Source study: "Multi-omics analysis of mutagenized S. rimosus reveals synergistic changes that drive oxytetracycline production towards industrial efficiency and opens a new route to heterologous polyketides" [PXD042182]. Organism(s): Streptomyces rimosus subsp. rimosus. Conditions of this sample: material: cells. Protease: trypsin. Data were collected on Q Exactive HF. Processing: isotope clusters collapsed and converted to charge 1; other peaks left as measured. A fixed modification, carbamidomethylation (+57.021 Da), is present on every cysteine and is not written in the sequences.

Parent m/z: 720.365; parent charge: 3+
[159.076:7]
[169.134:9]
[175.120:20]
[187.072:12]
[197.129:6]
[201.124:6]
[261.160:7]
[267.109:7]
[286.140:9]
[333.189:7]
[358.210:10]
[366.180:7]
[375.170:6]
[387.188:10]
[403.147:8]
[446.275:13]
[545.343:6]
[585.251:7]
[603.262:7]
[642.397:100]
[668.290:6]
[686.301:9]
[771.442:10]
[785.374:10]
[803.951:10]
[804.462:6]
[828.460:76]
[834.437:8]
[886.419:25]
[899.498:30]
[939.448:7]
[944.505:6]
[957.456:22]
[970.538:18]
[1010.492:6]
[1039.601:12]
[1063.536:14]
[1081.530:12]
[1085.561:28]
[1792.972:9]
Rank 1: TGEDTVTVTAVDAAGEPVLSAR
Match confidence: 0.99
Modified residues: none
Chemical formula: C90H151N25O36
Calculated monoisotopic mass: 2158.0754 Da
Intensity explained: 78%
Bond coverage: 13 of 21
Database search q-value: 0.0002
Source protein: Phenolphthiocerol synthesis polyketide synthase type I Pks15/1 (SRIMR7_01755, A0ABY3YSW9)
Residues: 3184-3205
Species: Streptomyces rimosus
Observed mass: 2158.073 Da
Residues whose order the peaks leave open: T1-G2, E3-D4, T5-V6, T7-V11, S20-A21
Peak identities:
* 159.076 = b2
* 169.134 = int PV-CO
* 175.120 = y1
* 187.072 = int GE
* 197.129 = int PV
* 201.124 = int TV
* 286.140 = int AVD
* 333.189 = y3
* 387.188 = int TAVD
* 403.147 = b4
* 446.275 = y4
* 545.343 = y5
* 585.251 = b6-H2O
* 603.262 = b6
* 642.397 = y6
* 686.301 = b7-H2O
* 771.442 = y7
* 785.374 = b8-H2O
* 828.460 = y8
* 886.419 = b9-H2O
* 899.498 = y9
* 957.456 = b10-H2O
* 970.538 = y10
* 1085.561 = y11